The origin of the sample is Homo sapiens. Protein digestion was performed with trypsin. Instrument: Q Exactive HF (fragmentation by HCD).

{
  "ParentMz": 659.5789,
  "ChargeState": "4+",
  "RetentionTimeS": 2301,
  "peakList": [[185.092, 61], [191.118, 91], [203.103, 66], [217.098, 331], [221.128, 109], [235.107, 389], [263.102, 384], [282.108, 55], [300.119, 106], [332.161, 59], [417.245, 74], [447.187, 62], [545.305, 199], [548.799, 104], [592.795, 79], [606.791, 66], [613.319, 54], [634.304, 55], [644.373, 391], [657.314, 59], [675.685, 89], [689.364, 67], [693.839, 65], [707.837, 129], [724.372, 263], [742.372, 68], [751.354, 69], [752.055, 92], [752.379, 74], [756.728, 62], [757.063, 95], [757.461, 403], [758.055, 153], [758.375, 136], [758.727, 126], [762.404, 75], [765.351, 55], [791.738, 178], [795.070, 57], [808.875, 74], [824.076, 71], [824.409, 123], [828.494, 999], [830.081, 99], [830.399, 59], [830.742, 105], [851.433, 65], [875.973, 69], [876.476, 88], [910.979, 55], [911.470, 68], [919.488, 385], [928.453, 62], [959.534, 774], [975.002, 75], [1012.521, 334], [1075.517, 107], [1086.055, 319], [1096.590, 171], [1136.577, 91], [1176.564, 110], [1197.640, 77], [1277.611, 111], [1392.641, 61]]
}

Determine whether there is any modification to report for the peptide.
Yes, the following: carbamidomethylation on E6.

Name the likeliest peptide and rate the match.
FDTTFE[+57.0215]SARPTQTHMALVQLER
Confidence: good, 90%

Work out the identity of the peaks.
{"y3 +LER": 417.25, "y4 +Q": 545.31, "y5 +V": 644.37, "y6 +L": 757.46, "y7 +A": 828.49, "y8 +M": 959.53, "y9 +H": 1096.59, "y9++": 548.80, "y10 +T": 1197.64, "y13++ +PTQ": 762.40, "y15++ +AR": 875.97, "y16++ +S": 919.49, "y17++ +E[+57.0215]": 1012.52, "y18++ +F": 1086.06, "y18+++": 724.37, "y19++ +T": 1136.58, "y19+++": 758.06, "y20+++ +T": 791.74, "y21+++ +D": 830.08, "b2 +FD": 263.10, "y16-NH3++": 910.98, "b4-H2O": 447.19, "a2": 235.11, "TT-H2O internal": 185.09, "TT internal": 203.10, "y15++ 13C": 876.48}

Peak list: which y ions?
y3, y4, y5, y6, y7, y8, y9, y10, y13, y15, y16, y17, y18, y19, y20 and y21.

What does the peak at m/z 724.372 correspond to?
The peak at m/z 724.372 comes from y18+++, that is, the last 18 residues (FESARPTQTHMALVQLER), charge 3+.